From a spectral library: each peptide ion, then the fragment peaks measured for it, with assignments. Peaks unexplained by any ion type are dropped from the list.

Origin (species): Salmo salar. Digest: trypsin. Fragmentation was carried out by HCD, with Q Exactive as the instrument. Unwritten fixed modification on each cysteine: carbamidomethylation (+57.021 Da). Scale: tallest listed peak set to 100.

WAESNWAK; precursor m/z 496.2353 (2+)
84.046 12 E-18 immonium
84.082 43 K-17 immonium
87.056 8 N immonium
102.056 12 E immonium
129.102 55 y1-18
130.086 12 y1-17
147.112 19 y1
159.092 100 W immonium
218.150 9 y2
230.129 11 a2
258.124 4 b2
331.126 3 int(ESN)
388.162 8 int(SNW)
402.165 2 int(AESN)
404.228 4 y3
571.214 3 b5-17
605.304 9 y5
716.340 3 y6-18
734.345 11 y6
805.384 14 y7
Certainty: 99%

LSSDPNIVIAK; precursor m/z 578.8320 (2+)
84.082 21 K-17 immonium
86.097 100 L/I immonium
87.057 2 N immonium
129.102 20 y1-18
130.086 2 y1-17
147.113 10 y1
173.128 25 a2
183.113 5 b2-18
201.123 20 b2
212.103 12 int(PN)
218.150 8 y2
325.186 12 int(PNI)
331.233 9 y3
377.744 5 y7^2+
424.253 4 int(PNIV)
430.302 10 y4
537.336 3 int(PNIVI)
754.482 23 y7
1043.576 4 y10
Certainty: 99%

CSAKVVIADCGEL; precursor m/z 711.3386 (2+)
102.056 56 E immonium
132.102 14 y1
133.043 100 a1
220.074 15 a2
243.134 54 y2-18
248.069 24 b2
319.108 65 b3
347.102 77 int(ADC)
472.749 14 b9^2+
528.258 18 b5-18
546.268 22 b5
645.337 60 b6
758.424 59 b7
944.491 54 b9
Certainty: 98%